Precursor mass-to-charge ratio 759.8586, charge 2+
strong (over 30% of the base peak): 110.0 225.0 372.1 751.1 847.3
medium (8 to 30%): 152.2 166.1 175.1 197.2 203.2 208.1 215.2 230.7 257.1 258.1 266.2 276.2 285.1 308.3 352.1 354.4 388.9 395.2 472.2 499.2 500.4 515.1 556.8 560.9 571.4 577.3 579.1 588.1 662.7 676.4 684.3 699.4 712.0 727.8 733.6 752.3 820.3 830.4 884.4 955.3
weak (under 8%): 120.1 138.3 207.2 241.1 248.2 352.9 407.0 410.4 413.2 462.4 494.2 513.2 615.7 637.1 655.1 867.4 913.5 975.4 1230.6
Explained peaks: 225.0 [b2] | 372.1 [b3] | 751.1 [precursor-H2O^2] | 110.0 [Imm-H] | 820.3 [y6] | 208.1 [b2-NH3] | 699.4 [b6] | 175.1 [y1] | 472.2 [a4] | 571.4 [b5] | 197.2 [a2] | 207.2 [b2-H2O] | 120.1 [Imm-F]
Possible peptides:
1) SHFQAQLQQEM[+15.9949]R (confident)
Calculated mass: 1517.7045 Da; Mass error: -1.2 ppm; Intensity explained: 38%

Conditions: The enzyme used for digestion was trypsin. The mass spectrometer used for acquisition was Orbitrap Fusion Lumos. Low-resolution MS/MS; allow 0.5 m/z on fragment masses.